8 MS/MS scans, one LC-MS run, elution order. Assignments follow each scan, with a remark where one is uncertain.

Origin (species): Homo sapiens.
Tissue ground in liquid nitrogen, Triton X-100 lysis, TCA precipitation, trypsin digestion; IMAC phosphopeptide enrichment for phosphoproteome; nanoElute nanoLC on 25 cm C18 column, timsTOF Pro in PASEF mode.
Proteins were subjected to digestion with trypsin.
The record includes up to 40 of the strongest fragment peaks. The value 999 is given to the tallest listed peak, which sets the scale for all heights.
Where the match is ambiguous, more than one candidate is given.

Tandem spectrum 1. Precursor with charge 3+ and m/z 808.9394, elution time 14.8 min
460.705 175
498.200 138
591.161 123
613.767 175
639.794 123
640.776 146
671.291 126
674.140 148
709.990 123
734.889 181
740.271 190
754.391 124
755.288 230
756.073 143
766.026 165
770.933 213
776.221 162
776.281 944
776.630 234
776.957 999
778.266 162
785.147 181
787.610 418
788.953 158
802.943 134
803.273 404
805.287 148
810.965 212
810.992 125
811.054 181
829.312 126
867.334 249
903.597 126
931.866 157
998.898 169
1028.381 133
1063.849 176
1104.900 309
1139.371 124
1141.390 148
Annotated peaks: y5 (671.291), b5 (674.140), y14-18^2 (867.334), y15-18^2 (931.866), parent-98^3 (776.281), parent-64^3 (787.610), parent-18^3 (802.943), parent-17^3 (803.273)
Top hit: M(+15.99)S(+79.97)DDEDDDEEEYGKEEHEK (prob. 0.30); M(+15.99)SDDEDDDEEEY(+79.97)GKEEHEK (prob. 0.30)

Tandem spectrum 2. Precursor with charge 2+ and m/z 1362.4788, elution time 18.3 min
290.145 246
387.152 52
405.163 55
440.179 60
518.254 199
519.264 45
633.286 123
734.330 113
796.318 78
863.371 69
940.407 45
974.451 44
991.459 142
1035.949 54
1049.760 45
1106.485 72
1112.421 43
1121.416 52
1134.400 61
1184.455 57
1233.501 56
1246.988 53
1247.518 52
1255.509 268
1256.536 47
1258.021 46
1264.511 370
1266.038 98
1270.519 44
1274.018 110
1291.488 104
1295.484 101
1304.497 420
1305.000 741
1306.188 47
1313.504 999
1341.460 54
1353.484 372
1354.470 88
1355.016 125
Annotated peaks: y2 (290.145), y4 (518.254), y5 (633.286), y6 (734.330), y7 (863.371), y8 (991.459), y9 (1106.485), b4 (387.152), y8-17 (974.451), b5-18 (440.179), parent-98^2 (1313.504), parent-18^2 (1353.484)
Top hit: EGEAAGGDHETES(+79.97)TS(+79.97)DKETDIDDR (prob. 0.30); EGEAAGGDHET(+79.97)ESTS(+79.97)DKETDIDDR (prob. 0.15); EGEAAGGDHET(+79.97)ES(+79.97)TSDKETDIDDR (prob. 0.15); EGEAAGGDHETES(+79.97)T(+79.97)SDKETDIDDR (prob. 0.10)

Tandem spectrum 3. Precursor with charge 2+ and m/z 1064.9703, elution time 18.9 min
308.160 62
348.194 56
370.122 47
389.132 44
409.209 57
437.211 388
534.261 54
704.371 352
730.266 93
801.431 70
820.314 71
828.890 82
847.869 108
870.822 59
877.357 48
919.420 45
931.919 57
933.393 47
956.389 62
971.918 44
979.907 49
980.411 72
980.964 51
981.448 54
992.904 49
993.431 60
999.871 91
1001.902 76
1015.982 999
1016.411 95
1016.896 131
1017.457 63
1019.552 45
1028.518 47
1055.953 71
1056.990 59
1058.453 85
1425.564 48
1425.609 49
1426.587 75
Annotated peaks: y6 (730.266), y12 (1425.564), y17^2 (979.907), b4 (437.211), b5 (534.261), b7 (704.371), b8 (801.431), b17^2 (956.389), parent-98^2 (1015.982), parent-18^2 (1055.953), y17^2+i (980.411)
Top hit: VAHEPVAPPEDKES(+79.97)ESEAK (prob. 0.45); VAHEPVAPPEDKESES(+79.97)EAK (prob. 0.45)
From protein: Phosphatidate cytidylyltransferase 2 (CDS2, O95674)
Position in protein: 8-26
Taxon: Homo sapiens

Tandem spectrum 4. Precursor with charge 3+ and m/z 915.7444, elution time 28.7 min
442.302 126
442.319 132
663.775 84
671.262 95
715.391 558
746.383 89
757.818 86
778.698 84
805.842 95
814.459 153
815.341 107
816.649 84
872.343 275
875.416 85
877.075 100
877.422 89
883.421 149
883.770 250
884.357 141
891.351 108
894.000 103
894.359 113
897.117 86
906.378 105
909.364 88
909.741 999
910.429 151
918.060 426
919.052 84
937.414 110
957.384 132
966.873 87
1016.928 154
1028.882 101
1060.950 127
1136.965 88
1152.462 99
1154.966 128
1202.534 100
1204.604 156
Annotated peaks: y4 (442.302), y7 (715.391), y8 (814.459), y12 (1204.604), b15^2 (872.343), b21^2 (1152.462), b17-18^2 (957.384), parent-18^3 (909.741)
Top hit: EKEEETKTS(+79.97)NGDLSDSTVSADPVVK (prob. 0.25); EKEEET(+79.97)KTSNGDLSDSTVSADPVVK (prob. 0.15); EKEEETKT(+79.97)SNGDLSDSTVSADPVVK (prob. 0.10); EKEEETKTSNGDLS(+79.97)DSTVSADPVVK (prob. 0.05)

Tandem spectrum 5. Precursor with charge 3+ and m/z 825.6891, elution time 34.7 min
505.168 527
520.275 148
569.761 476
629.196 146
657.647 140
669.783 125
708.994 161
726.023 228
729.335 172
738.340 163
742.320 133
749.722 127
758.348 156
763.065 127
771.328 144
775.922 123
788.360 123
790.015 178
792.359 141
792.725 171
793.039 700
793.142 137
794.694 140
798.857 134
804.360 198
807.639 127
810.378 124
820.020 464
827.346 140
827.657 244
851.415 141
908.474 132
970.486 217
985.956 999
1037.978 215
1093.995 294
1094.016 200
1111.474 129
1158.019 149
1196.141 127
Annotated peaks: y17^2 (985.956), y19^3 (729.335), y20^2 (1158.019), b4 (505.168), y6-98 (742.320), b7-18 (810.378), parent-98^3 (793.039), parent-64^3 (804.360), parent-17^3 (820.020)
Top hit: C(+57.02)ENTPLIGRESPPPSYTS(+79.97)SM(+15.99)R (prob. 0.20); C(+57.02)ENTPLIGRES(+79.97)PPPSYTSSM(+15.99)R (prob. 0.15); C(+57.02)ENTPLIGRESPPPSYTSS(+79.97)M(+15.99)R (prob. 0.10); C(+57.02)ENTPLIGRESPPPSYT(+79.97)SSM(+15.99)R (prob. 0.05)

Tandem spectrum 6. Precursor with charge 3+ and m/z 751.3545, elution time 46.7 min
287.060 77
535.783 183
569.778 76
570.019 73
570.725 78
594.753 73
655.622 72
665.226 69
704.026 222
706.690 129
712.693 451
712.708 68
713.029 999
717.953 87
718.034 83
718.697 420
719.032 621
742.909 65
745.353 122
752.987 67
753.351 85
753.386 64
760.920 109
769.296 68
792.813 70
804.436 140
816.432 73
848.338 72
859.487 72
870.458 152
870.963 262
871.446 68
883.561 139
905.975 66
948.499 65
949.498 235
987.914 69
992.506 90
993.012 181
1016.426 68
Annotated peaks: y8 (883.561), y14^2 (760.920), y15^2 (804.436), y19^2 (992.506), b15-18^2 (769.296), parent-98^3 (718.697), parent-18^3 (745.353), parent-98^3+i (719.032), y19^2+i (993.012)
Top hit: S(+79.97)TSSAMSGSHQDLSVIQPIVK (prob. 0.35); STSS(+79.97)AMSGSHQDLSVIQPIVK (prob. 0.10); ST(+79.97)SSAMSGSHQDLSVIQPIVK (prob. 0.05); STS(+79.97)SAMSGSHQDLSVIQPIVK (prob. 0.05)

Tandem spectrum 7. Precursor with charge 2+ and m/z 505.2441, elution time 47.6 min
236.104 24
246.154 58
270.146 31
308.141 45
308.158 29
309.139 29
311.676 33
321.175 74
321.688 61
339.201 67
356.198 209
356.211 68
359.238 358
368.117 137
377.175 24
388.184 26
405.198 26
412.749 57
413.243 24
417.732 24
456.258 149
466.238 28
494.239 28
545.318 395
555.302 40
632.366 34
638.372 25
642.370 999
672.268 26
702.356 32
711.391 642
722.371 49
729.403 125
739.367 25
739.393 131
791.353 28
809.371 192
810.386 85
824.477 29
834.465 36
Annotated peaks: y2 (246.154), y3 (359.238), y4 (545.318), y5 (642.370), y5^2 (321.688), y6 (809.371), b3 (368.117), y6-98 (711.391), y6-18 (791.353), y6-98^2 (356.198), y7-98 (824.477), b3-98 (270.146), parent-98^2 (456.258)
Top hit: SIS(+79.97)PWLAR (prob. 0.99)
Mods: phosphorylation on S3
Calculated monoisotopic mass: 1008.4794 Da
Cleavages seen: 5 of 7
From protein: Zinc finger and BTB domain-containing protein 46 (ZBTB46, Q86UZ6)
Position in protein: 166-173
Taxon: Homo sapiens
Residues whose order the peaks leave open: S1-I2, A7-R8

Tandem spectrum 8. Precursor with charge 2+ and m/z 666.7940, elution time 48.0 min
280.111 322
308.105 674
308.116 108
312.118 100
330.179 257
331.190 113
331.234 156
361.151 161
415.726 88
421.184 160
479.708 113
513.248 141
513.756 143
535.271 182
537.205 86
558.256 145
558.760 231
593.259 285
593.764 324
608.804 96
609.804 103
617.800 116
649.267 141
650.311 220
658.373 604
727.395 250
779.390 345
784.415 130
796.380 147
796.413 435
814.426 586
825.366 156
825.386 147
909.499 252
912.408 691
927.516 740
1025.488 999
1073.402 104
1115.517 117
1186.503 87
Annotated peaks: y3 (331.234), y6 (658.373), y7 (825.366), y8 (912.408), y9 (1025.488), y9^2 (513.248), y10^2 (593.259), b2 (308.105), b3 (421.184), b9 (1073.402), b10 (1186.503), y7-98 (727.395), y8-98 (814.426), y9-98 (927.516), a2 (280.111), parent-98^2 (617.800), internal C(+57.02)LS (361.151), y10^2+i (593.764)
Top hit: FC(+57.02)LSS(+79.97)PTEALK (prob. 0.99)
Mods: carbamidomethylation on C2 and phosphorylation on S5
Calculated monoisotopic mass: 1331.5833 Da
Cleavages seen: 8 of 10
From protein: Putative Polycomb group protein ASXL2 (ASXL2, Q76L83)
Position in protein: 1150-1160
Taxon: Homo sapiens
Residues whose order the peaks leave open: P6-E8